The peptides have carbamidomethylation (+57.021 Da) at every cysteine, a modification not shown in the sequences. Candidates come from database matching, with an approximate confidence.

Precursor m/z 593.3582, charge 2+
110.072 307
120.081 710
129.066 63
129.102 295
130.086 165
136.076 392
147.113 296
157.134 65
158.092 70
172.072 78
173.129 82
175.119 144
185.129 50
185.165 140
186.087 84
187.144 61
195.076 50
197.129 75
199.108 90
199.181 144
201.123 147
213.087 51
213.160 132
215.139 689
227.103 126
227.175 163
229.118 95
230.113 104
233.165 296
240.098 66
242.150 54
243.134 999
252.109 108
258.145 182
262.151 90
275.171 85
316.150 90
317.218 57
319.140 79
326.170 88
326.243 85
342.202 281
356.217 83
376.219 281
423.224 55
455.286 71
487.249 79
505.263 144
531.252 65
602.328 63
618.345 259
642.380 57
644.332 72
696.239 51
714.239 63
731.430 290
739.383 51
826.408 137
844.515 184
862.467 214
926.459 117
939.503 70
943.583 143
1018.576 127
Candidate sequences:
1) LEVLLLETQK: firm
Elemental formula: C54H96N12O17; Theoretical neutral mass: 1184.7016 Da; Precursor error: +0.2 ppm; Measured neutral mass: 1184.702 Da
Marked peaks: y1-H2O at 129.102 | y1-NH3 at 130.086 | y1 at 147.113 | internal VL-CO at 185.165 | internal LL-CO at 199.181 | internal EV-CO at 201.123 | internal VL at 213.160 | a2 at 215.139 | internal LL at 227.175 | internal EV at 229.118 | internal TQ at 230.113 | b2 at 243.134 | y2-NH3 at 258.145 | y2 at 275.171 | internal VLL at 326.243 | b3 at 342.202 | internal LLE at 356.217 | y3 at 376.219 | b4 at 455.286 | y4-H2O at 487.249 | y4 at 505.263 | y5 at 618.345 | y6 at 731.430 | y7 at 844.515 | y8 at 943.583

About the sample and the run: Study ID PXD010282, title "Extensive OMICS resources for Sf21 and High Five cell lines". Species listed for the study: Spodoptera frugiperda and Trichoplusia ni. The sample: strain: Sf21; material: cells; extract: tryptic peptides, high pH reversed-phase prefractionated; method: MaxQuant Andromeda peak list, HCD FTMS. Digestion protease: trypsin. Note that fragments of known charge are reported as if singly charged.